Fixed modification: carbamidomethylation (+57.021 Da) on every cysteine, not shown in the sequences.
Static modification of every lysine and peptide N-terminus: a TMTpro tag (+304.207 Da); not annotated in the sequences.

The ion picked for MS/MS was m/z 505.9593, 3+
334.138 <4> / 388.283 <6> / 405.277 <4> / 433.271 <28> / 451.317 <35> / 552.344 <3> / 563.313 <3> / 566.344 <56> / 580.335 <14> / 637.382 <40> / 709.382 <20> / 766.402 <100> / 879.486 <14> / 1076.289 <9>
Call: QFEGLADK
Certainty: almost certain, 99%
PTMs: only the fixed ones
Calculated monoisotopic mass: 1514.8590 Da
Precursor error: -1.9 ppm
Intensity explained: 95%
Cleavages seen: 7 of 7
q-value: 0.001
Protein match: Erlin-2 (ERLIN2, O94905)
Protein's organism: Homo sapiens
Precursor neutral mass: 1514.856 Da
Ions assigned:
766.402	b4
566.344	y2
637.382	y3
451.317	y1
433.271	b1
709.382	b3
580.335	b2
879.486	b5
405.277	a1
334.138	internal FEG
552.344	a2
563.313	b2-17

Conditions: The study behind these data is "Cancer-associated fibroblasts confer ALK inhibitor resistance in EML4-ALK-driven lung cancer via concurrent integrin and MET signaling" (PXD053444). The biological source of the sample is Homo sapiens. The sample: run type: fraction series; extract: whole proteome (no phospho-enrichment); tmt channels: vehicle (DMSO) or ALK inhibitor (AL1), monoculture or coculture with fibroblasts, 4 replicates each; fraction: 14. Protease used: trypsin. Instrument for these spectra: Q Exactive.